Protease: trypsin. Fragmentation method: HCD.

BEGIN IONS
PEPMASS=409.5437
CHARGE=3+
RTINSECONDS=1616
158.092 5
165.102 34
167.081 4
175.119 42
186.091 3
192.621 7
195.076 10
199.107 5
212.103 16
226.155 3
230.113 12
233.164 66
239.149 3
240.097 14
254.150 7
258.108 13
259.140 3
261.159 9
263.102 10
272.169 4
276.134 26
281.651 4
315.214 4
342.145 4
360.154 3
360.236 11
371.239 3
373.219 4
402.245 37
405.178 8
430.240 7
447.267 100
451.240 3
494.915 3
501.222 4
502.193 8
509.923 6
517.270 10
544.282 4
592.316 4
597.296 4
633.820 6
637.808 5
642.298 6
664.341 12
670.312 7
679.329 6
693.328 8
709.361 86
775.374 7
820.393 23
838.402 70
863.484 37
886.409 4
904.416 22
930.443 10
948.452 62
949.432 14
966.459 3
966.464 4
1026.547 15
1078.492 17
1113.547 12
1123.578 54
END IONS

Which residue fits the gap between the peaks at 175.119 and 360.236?
The gap equals 185.117 and corresponds to lysine (K) with carbamidomethylation, which has a residue mass of 185.116.

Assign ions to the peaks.
y1 (175.119), y2 (360.236), y3 (447.267), y4²⁺ (281.651), y5 (709.361), y6 (838.402), y7 (966.464), b2 (261.159), y1-NH3 (158.092), y3-NH3 (430.240), y4-H2O (544.282), y6-H2O (820.393), y7-H2O (948.452), y7-NH3 (949.432), a2 (233.164), internal-QE-CO (230.113), internal-QE-H2O (240.097), internal-QE (258.108), internal-FD (263.102), internal-FQ (276.134), internal-FQE (405.178)

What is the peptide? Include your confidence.
LFQEFDSK[+57.0215]R (confidence 90%)